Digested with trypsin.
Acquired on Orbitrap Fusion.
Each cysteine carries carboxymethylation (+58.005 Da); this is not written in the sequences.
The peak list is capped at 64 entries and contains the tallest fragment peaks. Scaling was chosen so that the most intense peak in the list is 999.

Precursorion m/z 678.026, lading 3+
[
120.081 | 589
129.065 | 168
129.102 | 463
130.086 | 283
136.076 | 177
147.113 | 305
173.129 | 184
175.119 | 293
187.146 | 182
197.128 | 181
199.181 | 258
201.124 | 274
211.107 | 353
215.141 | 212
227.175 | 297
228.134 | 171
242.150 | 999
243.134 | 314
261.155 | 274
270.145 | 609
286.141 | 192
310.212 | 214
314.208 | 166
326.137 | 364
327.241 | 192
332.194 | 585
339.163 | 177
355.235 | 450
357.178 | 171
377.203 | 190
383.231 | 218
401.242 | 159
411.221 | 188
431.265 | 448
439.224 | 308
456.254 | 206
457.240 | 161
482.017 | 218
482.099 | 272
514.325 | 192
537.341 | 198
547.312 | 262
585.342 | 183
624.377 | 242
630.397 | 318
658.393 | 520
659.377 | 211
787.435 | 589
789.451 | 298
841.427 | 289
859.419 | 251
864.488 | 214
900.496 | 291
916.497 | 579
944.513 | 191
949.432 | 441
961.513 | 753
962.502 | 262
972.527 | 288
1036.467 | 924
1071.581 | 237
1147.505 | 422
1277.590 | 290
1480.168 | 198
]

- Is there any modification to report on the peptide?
  No, there is none to report.

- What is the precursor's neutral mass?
  The expression (m/z − 1.00728) × 3 evaluates to 2031.056 Da.

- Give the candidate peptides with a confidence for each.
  {"GAIILSSLLQSCDLEVANK": "99%"}

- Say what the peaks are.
  b3+ = 242.150; y9+ = 1036.467; y3+ = 332.194; y1-H2O+ = 129.102; b4+ = 355.235; y4+ = 431.265; y8+ = 949.432; y10-NH3+ = 1147.505; y1+ = 147.113; y11+ = 1277.590; y1-NH3+ = 130.086; y2+ = 261.155; b7-H2O+ = 624.377; b6-H2O+ = 537.341; a4+ = 327.241; b2+ = 129.065; int ILS = 314.208; int ILSS = 401.242

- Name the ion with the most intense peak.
  m/z 242.150 corresponds to b3+, i.e. the first 3 residues (GAI), charge 1+.

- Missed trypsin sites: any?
  No.

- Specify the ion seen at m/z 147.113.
  mz=147.113; ion=y1+; description=the last residue (K), charge 1+

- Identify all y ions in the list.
  y1, y2, y3, y4, y8, y9 and y11.